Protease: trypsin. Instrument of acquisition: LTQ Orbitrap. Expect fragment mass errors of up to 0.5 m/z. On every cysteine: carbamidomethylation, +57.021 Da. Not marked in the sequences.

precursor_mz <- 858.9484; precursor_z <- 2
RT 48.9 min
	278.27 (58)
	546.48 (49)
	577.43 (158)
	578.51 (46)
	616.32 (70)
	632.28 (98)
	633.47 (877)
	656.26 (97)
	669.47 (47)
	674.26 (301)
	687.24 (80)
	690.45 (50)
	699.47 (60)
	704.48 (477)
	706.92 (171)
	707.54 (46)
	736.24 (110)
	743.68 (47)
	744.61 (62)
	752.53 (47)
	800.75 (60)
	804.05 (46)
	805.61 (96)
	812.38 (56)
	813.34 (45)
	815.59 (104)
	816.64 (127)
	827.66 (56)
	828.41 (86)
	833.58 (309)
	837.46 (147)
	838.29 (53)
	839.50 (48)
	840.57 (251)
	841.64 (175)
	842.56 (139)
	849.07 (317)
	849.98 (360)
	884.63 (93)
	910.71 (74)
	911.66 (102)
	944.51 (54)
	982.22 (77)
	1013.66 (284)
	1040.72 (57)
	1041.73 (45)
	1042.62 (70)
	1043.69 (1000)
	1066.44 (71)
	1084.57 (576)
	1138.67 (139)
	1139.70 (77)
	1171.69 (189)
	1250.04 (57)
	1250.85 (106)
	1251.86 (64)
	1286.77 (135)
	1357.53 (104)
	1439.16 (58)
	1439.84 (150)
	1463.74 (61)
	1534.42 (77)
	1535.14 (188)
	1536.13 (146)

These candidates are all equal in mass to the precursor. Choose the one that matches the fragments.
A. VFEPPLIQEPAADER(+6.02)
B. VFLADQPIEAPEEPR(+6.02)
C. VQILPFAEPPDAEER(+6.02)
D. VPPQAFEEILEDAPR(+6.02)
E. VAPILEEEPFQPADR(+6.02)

Answer: B
b and y ion matches: 1 for A, 15 for B, 1 for C, 2 for D and 1 for E.

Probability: 0.99
What each peak is: 278.27 -> y2 | 633.47 -> y5 | 704.48 -> y6 | 833.58 -> y7 | 1043.69 -> y9 | 1171.69 -> y10 | 1286.77 -> y11 | 736.24 -> y13++ | 546.48 -> b5 | 884.63 -> b8 | 1013.66 -> b9 | 1084.57 -> b10 | 1439.84 -> b13 | 815.59 -> y7-H2O | 577.43 -> y10-H2O++ | 849.98 -> precursor-H2O++